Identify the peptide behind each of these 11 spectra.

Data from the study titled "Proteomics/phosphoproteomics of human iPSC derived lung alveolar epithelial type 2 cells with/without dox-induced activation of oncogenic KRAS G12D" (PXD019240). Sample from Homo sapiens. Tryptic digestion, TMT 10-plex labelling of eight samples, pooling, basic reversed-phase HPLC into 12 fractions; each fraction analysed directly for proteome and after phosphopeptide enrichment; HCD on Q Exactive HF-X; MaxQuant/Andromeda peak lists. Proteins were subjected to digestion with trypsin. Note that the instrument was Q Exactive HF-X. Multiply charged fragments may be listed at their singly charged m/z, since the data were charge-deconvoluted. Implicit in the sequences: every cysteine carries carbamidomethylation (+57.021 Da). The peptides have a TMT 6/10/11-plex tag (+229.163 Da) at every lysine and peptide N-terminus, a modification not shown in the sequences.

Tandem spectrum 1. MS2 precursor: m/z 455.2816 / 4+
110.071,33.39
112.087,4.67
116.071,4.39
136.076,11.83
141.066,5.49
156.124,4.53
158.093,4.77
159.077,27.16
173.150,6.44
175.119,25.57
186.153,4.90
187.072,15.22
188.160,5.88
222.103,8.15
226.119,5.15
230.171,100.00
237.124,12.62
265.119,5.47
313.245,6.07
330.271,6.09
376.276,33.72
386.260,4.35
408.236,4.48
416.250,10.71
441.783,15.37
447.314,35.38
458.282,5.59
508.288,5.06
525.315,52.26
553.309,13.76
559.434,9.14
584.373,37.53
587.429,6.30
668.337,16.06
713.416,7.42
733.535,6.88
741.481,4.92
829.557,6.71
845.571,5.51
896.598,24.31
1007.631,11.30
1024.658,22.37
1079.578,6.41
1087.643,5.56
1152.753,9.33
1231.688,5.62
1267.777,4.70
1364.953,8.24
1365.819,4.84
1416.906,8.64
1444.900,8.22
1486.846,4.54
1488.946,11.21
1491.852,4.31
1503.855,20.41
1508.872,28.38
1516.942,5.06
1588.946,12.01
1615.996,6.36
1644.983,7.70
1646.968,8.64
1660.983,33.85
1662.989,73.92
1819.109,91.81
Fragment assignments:
m/z 230.171: intact tag
m/z 175.119: y1
m/z 559.434: a1
m/z 1416.906: a6
m/z 1444.900: b6
m/z 829.557: b3
m/z 587.429: b1
m/z 1231.688: y8
m/z 1087.643: b5
m/z 158.093: y1-NH3
m/z 112.087: imm R-NH3
Proposed peptide: KLEEEKAQR
Match confidence: 90%
PTMs: only the fixed ones

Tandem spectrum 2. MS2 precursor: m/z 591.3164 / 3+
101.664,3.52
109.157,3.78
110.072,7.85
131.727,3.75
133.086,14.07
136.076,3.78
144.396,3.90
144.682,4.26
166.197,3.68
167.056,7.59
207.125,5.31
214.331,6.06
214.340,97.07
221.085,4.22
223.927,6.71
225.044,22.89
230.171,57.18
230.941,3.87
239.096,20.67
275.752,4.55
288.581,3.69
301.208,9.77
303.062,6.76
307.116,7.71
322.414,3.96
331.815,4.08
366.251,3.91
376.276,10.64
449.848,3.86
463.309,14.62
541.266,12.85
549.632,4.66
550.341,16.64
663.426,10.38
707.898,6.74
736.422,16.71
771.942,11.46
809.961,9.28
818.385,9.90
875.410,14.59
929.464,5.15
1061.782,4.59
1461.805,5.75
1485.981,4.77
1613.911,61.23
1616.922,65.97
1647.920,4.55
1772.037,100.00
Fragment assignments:
m/z 230.171: intact tag
m/z 550.341: y3
m/z 463.309: y2
m/z 875.410: b8
m/z 376.276: y1
m/z 663.426: y4
m/z 818.385: b7
m/z 110.072: imm H
Proposed peptide: TNSGGGDGPHISSK
Match confidence: 90%
PTMs: only the fixed ones

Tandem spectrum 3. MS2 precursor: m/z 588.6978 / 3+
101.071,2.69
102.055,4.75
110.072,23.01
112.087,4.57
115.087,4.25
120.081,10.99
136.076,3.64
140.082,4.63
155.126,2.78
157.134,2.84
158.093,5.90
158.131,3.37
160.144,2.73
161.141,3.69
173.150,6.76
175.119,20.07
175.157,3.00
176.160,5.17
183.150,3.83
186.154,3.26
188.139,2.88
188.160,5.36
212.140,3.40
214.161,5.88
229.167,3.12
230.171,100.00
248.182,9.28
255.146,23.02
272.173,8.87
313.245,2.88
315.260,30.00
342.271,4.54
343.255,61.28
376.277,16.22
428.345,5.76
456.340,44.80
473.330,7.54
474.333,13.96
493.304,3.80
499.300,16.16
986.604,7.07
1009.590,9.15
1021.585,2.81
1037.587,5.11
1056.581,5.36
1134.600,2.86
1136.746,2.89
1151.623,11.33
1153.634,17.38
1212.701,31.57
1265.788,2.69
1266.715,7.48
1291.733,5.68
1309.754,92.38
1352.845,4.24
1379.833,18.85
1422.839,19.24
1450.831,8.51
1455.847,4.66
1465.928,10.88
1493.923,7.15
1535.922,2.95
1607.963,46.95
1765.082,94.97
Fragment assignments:
m/z 230.171: intact tag
m/z 343.255: b1
m/z 456.340: b2
m/z 315.260: a1
m/z 255.146: y2-NH3
m/z 175.119: y1
m/z 1379.833: b9
m/z 499.300: y5
m/z 272.173: y2
m/z 158.093: y1-NH3
m/z 428.345: a2
m/z 1291.733: y10-NH3
m/z 102.055: imm E
m/z 112.087: imm R-NH3
m/z 493.304: y7²⁺
m/z 1136.746: b6
m/z 1265.788: b7
Proposed peptide: ILPPEKEGGLPR
Match confidence: 99%
PTMs: only the fixed ones

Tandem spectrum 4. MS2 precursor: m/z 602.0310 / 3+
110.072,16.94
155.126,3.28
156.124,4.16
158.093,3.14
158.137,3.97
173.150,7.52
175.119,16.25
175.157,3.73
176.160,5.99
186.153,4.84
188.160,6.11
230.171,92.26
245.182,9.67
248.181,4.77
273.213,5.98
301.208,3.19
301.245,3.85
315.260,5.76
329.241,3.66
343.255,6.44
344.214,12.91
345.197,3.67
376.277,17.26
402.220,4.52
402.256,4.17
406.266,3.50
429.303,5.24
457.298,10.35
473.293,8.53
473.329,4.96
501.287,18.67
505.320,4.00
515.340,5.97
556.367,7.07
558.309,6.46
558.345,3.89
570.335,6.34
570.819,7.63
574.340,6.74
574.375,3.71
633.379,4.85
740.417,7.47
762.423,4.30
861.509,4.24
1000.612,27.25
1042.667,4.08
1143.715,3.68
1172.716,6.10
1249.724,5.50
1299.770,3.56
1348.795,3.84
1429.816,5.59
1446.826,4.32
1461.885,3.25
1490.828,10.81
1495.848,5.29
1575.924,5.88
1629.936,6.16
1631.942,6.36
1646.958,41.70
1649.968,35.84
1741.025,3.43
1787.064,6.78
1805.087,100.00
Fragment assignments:
m/z 230.171: intact tag
m/z 376.277: y1
m/z 344.214: b1
m/z 457.298: b2
m/z 556.367: b3
m/z 429.303: a2
m/z 633.379: y3
m/z 762.423: y4
m/z 1042.667: b5
m/z 505.320: y2
m/z 1299.770: b7
Proposed peptide: NLVKEEQEK
Match confidence: 90%
PTMs: only the fixed ones

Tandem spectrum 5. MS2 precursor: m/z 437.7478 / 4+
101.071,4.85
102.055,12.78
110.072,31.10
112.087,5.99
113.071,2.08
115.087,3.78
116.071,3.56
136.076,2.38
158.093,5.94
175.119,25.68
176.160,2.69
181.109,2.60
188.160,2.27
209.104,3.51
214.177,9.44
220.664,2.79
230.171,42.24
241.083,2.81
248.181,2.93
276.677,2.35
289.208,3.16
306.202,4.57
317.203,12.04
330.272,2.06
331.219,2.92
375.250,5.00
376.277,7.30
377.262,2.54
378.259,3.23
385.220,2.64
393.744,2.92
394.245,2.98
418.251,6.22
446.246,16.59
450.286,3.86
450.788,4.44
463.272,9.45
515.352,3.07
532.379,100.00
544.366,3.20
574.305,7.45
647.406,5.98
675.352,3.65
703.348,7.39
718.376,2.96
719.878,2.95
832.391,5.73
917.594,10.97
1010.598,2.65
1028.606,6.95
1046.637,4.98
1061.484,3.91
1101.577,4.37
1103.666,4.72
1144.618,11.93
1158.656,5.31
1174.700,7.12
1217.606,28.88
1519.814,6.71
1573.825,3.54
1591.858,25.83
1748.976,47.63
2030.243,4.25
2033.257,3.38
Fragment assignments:
m/z 532.379: y2
m/z 230.171: intact tag
m/z 175.119: y1
m/z 446.246: b2
m/z 102.055: imm E
m/z 317.203: b1
m/z 574.305: b3
m/z 703.348: b4
m/z 1028.606: y6-NH3
m/z 418.251: a2
m/z 112.087: imm R-NH3
m/z 647.406: y3
m/z 158.093: y1-NH3
m/z 832.391: b5
m/z 101.071: imm Q
m/z 306.202: y5³⁺
m/z 450.788: y5-NH3²⁺ iso1
m/z 1101.577: b7
m/z 450.286: y5-NH3²⁺
m/z 675.352: a4
m/z 289.208: a1
m/z 515.352: y2-NH3
m/z 394.245: y4-NH3²⁺ iso1
m/z 393.744: y4-NH3²⁺
m/z 385.220: int LRD
Proposed peptide: SEQEELRDKR
Match confidence: 99%
PTMs: only the fixed ones

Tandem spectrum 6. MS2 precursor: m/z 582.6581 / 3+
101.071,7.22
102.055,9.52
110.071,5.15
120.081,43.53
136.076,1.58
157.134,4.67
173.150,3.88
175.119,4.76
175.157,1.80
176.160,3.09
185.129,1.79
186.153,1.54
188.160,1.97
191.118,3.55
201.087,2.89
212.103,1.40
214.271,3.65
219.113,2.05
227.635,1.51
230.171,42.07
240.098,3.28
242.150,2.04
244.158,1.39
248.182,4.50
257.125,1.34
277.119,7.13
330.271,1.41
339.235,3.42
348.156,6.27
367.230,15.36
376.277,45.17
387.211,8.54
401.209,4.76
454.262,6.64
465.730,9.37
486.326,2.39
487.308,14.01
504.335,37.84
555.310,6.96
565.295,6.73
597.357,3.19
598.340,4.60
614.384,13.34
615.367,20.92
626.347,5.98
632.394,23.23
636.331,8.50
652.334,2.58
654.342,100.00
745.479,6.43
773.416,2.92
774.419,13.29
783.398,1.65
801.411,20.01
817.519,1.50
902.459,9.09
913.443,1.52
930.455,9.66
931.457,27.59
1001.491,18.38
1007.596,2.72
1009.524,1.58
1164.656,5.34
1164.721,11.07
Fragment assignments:
m/z 654.342: b4
m/z 376.277: y1
m/z 120.081: imm F
m/z 230.171: intact tag
m/z 504.335: y2
m/z 632.394: y3
m/z 615.367: y3-NH3
m/z 801.411: b5
m/z 1001.491: b7
m/z 367.230: b1
m/z 487.308: y2-NH3
m/z 614.384: y3-H2O
m/z 930.455: b6
m/z 102.055: imm E
m/z 465.730: b6²⁺
m/z 902.459: a6
m/z 636.331: b4-H2O
m/z 101.071: imm Q
m/z 277.119: int FE
m/z 555.310: a3
m/z 565.295: b3-H2O
m/z 454.262: b2
m/z 745.479: y4
m/z 348.156: int EAF
m/z 626.347: a4
m/z 110.071: imm H
m/z 401.209: b5²⁺
m/z 157.134: int AL-CO
m/z 191.118: int AF-CO
m/z 339.235: a1
m/z 773.416: a5
m/z 201.087: int EA
m/z 486.326: y2-H2O
m/z 219.113: int AF
m/z 242.150: int LQ
m/z 185.129: int AL
m/z 783.398: b5-H2O
m/z 227.635: b2²⁺
m/z 244.158: y2-NH3²⁺
m/z 257.125: int QQ
Proposed peptide: HSEAFEALQQK
Match confidence: 99%
PTMs: only the fixed ones

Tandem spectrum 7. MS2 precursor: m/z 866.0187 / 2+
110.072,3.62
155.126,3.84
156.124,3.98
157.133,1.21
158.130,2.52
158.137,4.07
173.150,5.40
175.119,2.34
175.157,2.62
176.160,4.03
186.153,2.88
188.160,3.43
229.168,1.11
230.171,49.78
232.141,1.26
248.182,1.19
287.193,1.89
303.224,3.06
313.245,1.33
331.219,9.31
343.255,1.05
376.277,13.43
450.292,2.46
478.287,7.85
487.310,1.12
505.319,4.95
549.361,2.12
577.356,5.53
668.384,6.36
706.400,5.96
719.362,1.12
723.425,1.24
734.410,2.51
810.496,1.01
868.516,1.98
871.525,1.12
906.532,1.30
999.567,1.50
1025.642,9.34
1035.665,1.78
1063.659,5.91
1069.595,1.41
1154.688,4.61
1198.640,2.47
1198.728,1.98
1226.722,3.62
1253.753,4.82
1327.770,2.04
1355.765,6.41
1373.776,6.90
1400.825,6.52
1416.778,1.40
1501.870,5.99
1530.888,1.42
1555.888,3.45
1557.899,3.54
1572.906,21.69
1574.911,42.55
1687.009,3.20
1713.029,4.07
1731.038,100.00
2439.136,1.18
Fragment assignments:
m/z 1731.038: precursor
m/z 230.171: intact tag
m/z 376.277: y1
m/z 1025.642: y4
m/z 331.219: b1
m/z 478.287: b2
m/z 1400.825: y7
m/z 1355.765: b7
m/z 668.384: y3
m/z 706.400: b4
m/z 1063.659: b5
m/z 577.356: b3
m/z 505.319: y2
m/z 1253.753: y6
m/z 1154.688: y5
m/z 1226.722: b6
m/z 303.224: a1
m/z 450.292: a2
m/z 549.361: a3
m/z 1327.770: a7
m/z 1198.728: a6
m/z 1035.665: a5
m/z 487.310: y2-H2O
Proposed peptide: TFVEKYEK
Match confidence: 99%
PTMs: only the fixed ones

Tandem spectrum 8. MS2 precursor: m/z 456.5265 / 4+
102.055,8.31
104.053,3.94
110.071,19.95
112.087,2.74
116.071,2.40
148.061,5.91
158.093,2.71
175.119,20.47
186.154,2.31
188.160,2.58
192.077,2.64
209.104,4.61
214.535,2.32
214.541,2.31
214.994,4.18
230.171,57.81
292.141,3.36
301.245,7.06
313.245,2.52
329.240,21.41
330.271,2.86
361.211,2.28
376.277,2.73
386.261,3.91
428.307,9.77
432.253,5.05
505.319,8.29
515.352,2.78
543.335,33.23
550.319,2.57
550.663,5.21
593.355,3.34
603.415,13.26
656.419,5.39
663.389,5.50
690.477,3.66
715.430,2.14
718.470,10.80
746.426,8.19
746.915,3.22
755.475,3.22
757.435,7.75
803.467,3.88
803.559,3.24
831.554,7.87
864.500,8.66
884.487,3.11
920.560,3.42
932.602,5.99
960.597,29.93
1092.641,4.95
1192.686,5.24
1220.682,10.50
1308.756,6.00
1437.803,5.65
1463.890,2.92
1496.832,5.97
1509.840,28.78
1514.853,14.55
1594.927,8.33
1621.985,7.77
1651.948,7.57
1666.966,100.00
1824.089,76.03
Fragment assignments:
m/z 230.171: intact tag
m/z 960.597: b4
m/z 175.119: y1
m/z 603.415: y3
m/z 718.470: b2
m/z 1220.682: b6
m/z 102.055: imm E
m/z 831.554: b3
m/z 932.602: a4
m/z 1192.686: a6
m/z 432.253: y5²⁺
m/z 104.053: imm M
m/z 690.477: a2
m/z 803.559: a3
m/z 515.352: y2-NH3
m/z 112.087: imm R-NH3
m/z 158.093: y1-NH3
m/z 361.211: b1
m/z 715.430: y4-NH3
Proposed peptide: MKLEMEAKR
Match confidence: 99%
PTMs: only the fixed ones

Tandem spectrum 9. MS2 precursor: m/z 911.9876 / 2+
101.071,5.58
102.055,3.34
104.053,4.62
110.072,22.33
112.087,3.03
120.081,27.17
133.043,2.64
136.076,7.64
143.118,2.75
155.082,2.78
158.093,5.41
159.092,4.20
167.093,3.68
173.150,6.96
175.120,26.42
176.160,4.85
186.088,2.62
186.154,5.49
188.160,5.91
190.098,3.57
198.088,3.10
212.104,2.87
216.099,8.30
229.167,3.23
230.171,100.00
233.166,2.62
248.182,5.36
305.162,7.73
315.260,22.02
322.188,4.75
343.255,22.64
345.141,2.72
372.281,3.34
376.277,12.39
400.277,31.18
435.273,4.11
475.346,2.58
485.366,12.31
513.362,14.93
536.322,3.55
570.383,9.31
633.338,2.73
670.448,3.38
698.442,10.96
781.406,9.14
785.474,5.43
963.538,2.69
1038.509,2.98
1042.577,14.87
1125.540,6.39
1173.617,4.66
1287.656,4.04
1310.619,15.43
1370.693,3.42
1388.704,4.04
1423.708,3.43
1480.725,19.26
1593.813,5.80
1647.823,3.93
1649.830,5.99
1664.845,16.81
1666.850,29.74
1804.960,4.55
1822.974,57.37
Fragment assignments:
m/z 230.171: intact tag
m/z 1822.974: precursor
m/z 400.277: b2
m/z 120.081: imm F
m/z 175.120: y1
m/z 343.255: b1
m/z 315.260: a1
m/z 1480.725: y13
m/z 1310.619: y11
m/z 513.362: b3
m/z 1042.577: b8
m/z 485.366: a3
m/z 698.442: b5
m/z 570.383: b4
m/z 781.406: y6
m/z 216.099: int QS
m/z 305.162: y2-NH3
m/z 1125.540: y9
m/z 101.071: imm Q
m/z 785.474: b6
m/z 158.093: y1-NH3
m/z 322.188: y2
m/z 1173.617: b9
m/z 104.053: imm M
m/z 435.273: y3
m/z 1287.656: b10
m/z 1388.704: b11
m/z 536.322: y4
m/z 1423.708: y12
m/z 1370.693: b11-H2O
m/z 670.448: a5
m/z 372.281: a2
m/z 102.055: imm E
m/z 198.088: int QS-H2O
m/z 112.087: imm R-NH3
m/z 1038.509: y8
m/z 633.338: y5-NH3
m/z 345.141: int SQE
m/z 186.088: int GQ
Proposed peptide: LGIGQSQEMNTLFR
Match confidence: 99%
PTMs: only the fixed ones

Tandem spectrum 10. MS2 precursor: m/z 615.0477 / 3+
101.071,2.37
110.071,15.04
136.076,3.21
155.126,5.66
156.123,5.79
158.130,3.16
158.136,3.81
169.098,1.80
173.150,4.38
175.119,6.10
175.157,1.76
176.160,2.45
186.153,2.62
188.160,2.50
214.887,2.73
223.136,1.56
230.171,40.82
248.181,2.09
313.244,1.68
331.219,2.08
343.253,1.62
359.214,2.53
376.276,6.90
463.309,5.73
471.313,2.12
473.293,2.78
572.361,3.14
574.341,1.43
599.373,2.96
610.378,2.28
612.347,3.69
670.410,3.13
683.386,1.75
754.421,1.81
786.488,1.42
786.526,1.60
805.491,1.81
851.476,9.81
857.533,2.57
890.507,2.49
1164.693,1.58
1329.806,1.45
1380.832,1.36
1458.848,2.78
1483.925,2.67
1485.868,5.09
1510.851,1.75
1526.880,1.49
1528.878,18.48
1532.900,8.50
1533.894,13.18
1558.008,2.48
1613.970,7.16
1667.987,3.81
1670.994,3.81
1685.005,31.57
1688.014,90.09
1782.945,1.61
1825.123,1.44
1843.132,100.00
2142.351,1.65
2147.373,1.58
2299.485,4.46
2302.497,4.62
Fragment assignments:
m/z 1843.132: precursor
m/z 230.171: intact tag
m/z 376.276: y1
m/z 463.309: y2
m/z 359.214: b1
m/z 610.378: y3
m/z 331.219: a1
m/z 1380.832: b5
Proposed peptide: ECKKFSK
Match confidence: 90%
PTMs: only the fixed ones

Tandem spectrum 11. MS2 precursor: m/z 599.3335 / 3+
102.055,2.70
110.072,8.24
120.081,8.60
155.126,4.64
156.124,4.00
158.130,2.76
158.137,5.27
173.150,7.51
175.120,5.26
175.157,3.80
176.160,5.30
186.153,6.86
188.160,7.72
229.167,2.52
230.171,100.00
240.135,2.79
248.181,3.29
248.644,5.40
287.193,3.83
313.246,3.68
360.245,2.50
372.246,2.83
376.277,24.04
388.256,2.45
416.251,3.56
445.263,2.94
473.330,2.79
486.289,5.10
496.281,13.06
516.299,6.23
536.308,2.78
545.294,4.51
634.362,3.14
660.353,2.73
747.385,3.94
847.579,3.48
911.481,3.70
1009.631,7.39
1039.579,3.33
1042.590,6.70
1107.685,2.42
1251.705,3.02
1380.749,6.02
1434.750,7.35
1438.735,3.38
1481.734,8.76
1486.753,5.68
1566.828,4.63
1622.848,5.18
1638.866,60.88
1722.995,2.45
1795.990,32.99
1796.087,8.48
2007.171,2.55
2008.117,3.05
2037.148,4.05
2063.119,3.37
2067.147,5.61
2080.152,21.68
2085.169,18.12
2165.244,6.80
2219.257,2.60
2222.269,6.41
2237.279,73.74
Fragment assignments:
m/z 230.171: intact tag
m/z 1795.990: precursor
m/z 376.277: y1
m/z 1380.749: y7
m/z 545.294: b2
m/z 416.251: b1
m/z 634.362: y3
m/z 1251.705: y6
m/z 102.055: imm E
m/z 388.256: a1
Proposed peptide: WEMEKEEK
Match confidence: 90%
PTMs: only the fixed ones